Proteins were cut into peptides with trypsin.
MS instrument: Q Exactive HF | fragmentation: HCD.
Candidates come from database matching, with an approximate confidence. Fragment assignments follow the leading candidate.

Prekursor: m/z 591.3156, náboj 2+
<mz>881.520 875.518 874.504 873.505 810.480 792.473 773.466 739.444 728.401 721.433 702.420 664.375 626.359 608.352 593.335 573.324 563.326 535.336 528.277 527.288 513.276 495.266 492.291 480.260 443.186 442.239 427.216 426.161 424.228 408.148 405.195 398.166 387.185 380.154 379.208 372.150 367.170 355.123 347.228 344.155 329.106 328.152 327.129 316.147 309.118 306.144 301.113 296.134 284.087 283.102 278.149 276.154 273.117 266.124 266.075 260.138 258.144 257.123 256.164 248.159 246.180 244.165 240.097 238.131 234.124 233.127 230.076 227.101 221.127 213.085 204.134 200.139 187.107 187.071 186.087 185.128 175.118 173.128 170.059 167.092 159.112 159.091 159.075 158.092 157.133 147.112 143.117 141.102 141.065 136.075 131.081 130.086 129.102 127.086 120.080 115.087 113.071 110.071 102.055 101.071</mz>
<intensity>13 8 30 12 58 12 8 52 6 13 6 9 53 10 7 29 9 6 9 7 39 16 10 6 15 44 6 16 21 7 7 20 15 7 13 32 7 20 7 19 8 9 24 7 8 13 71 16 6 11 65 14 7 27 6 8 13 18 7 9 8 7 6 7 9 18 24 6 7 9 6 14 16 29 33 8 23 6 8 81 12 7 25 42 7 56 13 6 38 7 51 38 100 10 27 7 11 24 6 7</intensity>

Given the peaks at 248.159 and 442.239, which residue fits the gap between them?
Gap: 194.080 | Match: histidine (H) with carbamidomethylation | Residue mass: 194.080

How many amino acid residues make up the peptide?
The peptide is 11 residues long.

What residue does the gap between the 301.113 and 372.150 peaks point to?
The separation is 71.037, consistent with alanine (A) at residue mass 71.037.

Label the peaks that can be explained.
y1 +K = 147.112, y2 +T = 248.159, y3 +H(+57.02) = 442.239, y4 +A = 513.276, y5 +I = 626.359, y6 +I = 739.444, y7 +A = 810.480, y8 +A = 881.520, b2 +AD = 187.071, b3 +N = 301.113, b4 +A = 372.150, b5 +A = 443.186, y1-H2O = 129.102, y1-NH3 = 130.086, y3-H2O = 424.228, y4-H2O = 495.266, y5-H2O = 608.352, y6-H2O = 721.433, y7-H2O = 792.473, b3-H2O = 283.102, b3-NH3 = 284.087, b4-NH3 = 355.123, b5-NH3 = 426.161, a2 = 159.075, a3 = 273.117, a4 = 344.155, internal-AAI = 256.164, internal-NAA = 257.123, internal-AH(+57.02)T = 367.170, internal-IAH(+57.02) = 379.208, internal-IIAH(+57.02) = 492.291, immonium H = 110.071

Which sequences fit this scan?
ADNAAIIAH(+57.02)TK
Confidence: probable

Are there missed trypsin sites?
Count: 0.

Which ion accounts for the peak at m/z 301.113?
What appears at m/z 301.113 is b3, namely the first 3 residues (ADN), charge 1+.

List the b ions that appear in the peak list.
b2, b3, b4 and b5.